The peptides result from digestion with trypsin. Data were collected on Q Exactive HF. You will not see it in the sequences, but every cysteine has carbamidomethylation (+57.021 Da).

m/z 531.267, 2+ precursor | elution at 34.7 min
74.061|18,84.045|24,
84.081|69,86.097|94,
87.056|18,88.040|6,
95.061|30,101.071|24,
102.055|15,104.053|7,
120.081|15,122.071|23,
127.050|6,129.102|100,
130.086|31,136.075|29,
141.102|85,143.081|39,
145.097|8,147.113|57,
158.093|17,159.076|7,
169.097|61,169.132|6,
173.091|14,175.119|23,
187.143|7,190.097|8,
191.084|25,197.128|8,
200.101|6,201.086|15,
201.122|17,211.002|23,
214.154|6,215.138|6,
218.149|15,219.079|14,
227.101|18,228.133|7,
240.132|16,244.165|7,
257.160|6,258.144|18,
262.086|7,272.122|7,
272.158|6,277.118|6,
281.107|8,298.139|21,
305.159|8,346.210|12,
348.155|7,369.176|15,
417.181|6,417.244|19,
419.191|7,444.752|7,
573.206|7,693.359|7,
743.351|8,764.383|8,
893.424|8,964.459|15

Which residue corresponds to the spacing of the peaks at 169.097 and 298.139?
The spacing of 129.042 matches glutamate (E), whose residue mass is 129.043.

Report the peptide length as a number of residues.
A total of 10 residues.

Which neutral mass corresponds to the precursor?
The expression (m/z − 1.00728) × 2 evaluates to 1060.519 Da.

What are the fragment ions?
y1-H2O = 129.102; a2 = 141.102; K-NH3 immonium = 84.081; b2 = 169.097; y1 = 147.113; y1-NH3 = 130.086; Q immonium = 101.071; E-H2O immonium = 84.045; b3 = 298.139; y4 = 417.244; y2-NH3 = 258.144; F immonium = 120.081; b4 = 369.176; y9 = 964.459; E immonium = 102.055; y3 = 346.210; y8 = 893.424; y7 = 764.383; int. AEA = 272.122; int. AEAF = 419.191; y6 = 693.359; int. EAF = 348.155; y2-H2O = 257.160

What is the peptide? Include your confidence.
{"PAEAFEAAQK": 0.99}

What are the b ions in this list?
b2, b3 and b4.

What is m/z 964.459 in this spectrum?
The ion y9 gives the peak at m/z 964.459; it corresponds to the last 9 residues (AEAFEAAQK), charge 1+.